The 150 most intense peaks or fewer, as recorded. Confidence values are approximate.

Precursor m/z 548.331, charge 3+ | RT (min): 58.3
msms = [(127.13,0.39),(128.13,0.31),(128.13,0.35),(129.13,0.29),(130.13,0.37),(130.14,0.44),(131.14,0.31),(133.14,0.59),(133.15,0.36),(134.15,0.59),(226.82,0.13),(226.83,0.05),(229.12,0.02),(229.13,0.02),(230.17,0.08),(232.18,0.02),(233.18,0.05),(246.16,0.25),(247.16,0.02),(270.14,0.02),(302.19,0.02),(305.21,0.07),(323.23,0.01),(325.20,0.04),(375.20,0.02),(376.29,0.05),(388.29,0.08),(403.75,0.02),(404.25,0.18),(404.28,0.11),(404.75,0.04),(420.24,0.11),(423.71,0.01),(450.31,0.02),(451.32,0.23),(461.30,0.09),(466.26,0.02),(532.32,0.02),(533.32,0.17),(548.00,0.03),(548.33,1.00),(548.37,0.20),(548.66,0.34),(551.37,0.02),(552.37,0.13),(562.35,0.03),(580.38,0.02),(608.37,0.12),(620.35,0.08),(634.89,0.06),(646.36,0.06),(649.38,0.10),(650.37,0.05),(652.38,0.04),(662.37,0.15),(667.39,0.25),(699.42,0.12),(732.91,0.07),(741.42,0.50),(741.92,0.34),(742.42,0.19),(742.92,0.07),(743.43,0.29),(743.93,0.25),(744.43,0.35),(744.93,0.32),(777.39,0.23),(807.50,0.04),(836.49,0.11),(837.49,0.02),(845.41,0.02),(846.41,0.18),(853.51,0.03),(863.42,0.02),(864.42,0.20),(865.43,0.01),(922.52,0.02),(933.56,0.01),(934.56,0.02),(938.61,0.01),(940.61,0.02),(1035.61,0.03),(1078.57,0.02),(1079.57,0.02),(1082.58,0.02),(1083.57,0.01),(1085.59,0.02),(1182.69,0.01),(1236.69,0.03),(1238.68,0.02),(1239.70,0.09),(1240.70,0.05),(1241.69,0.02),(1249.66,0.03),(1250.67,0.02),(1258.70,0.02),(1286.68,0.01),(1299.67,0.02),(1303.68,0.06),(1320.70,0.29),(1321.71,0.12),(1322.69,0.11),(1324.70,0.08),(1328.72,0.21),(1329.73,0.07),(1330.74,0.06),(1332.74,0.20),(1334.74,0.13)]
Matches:
  (+304.21)-VGFIDK(+304.21)EAR	confident, 99%
Modifications: a TMTpro tag on the N-terminus and a TMTpro tag on K6
Elemental formula: C62[13C]14H125N15[15N]4O20
Calculated monoisotopic mass: 1641.9699 Da
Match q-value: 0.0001
Precursor neutral mass: 1641.971 Da
Residues the ladder does not order: A8-R9
Identified fragments: p(3+) at 548.33, tag reporter at 133.14, tag reporter at 134.15, tag reporter at 130.14, tag reporter at 127.13, tag reporter at 130.13, tag reporter at 133.15, tag reporter at 128.13, p(3+) isotope at 548.66, tag reporter at 128.13, tag reporter at 131.14, tag reporter at 129.13, y2 at 246.16, y4(2+) at 404.25, b7(2+) at 699.42, b3 at 608.37, b1 at 404.28, b2 at 461.30, y8 at 1239.70, y8(2+) at 620.35, cleaved tag at 305.21, b6(2+) at 634.89, y8 isotope at 1240.70, a1 at 376.29, y4 at 807.50, y4(2+) isotope at 404.75, y6 at 1035.61, a3 at 580.38, y2-NH3 at 229.13, y5 at 922.52, y3 at 375.20, y2 isotope at 247.16, y7 at 1182.69

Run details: Sample species: Bdellovibrio bacteriovorus HD100. Sample details: strain: HD100 and K-12 MG1655; material: cell pellet; genotype: wild type; medium: Ca/HEPES buffer. The enzyme used for digestion was trypsin. Acquisition was done on Orbitrap Fusion Lumos.